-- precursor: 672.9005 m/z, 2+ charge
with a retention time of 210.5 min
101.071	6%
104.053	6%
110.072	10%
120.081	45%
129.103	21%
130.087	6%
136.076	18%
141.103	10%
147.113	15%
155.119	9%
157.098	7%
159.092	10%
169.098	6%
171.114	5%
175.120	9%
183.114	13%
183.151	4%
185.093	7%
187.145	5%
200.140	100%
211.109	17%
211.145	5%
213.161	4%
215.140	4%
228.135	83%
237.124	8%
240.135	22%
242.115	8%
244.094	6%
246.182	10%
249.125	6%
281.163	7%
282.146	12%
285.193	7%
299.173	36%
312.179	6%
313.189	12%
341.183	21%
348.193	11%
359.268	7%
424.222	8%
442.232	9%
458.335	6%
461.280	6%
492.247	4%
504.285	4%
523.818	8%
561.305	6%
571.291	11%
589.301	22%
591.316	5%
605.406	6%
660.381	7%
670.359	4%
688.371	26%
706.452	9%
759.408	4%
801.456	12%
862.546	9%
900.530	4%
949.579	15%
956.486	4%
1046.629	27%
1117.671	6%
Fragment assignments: 120.081 (immonium F); 129.103 (y1-18); 130.087 (y1-17); 147.113 (y1); 157.098 (internal-GV); 185.093 (internal-AP(+15.99)); 200.140 (a2); 211.109 (b2-17); 213.161 (internal-VI); 228.135 (b2); 242.115 (internal-P(+15.99)AG); 246.182 (y2); 249.125 (internal-TF); 281.163 (b3-18); 282.146 (b3-17); 299.173 (b3); 341.183 (internal-P(+15.99)AGV); 348.193 (internal-VTF); 359.268 (y3); 442.232 (internal-P(+15.99)AGVT); 458.335 (y4); 461.280 (internal-TFVI); 523.818 (y10^2+); 589.301 (internal-P(+15.99)AGVTF); 605.406 (y5); 706.452 (y6); 862.546 (y8); 1046.629 (y10); 1117.671 (y11)
Putative peptide: NLAP(+15.99)AGVTFVIVK - unlikely

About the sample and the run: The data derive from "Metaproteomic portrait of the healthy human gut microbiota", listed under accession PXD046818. Recorded for this sample: organism: human gut metagenome; material: feces; clinical group: healthy. Peptides were generated by digestion with trypsin. Instrument: orbitrap (fragmentation by HCD).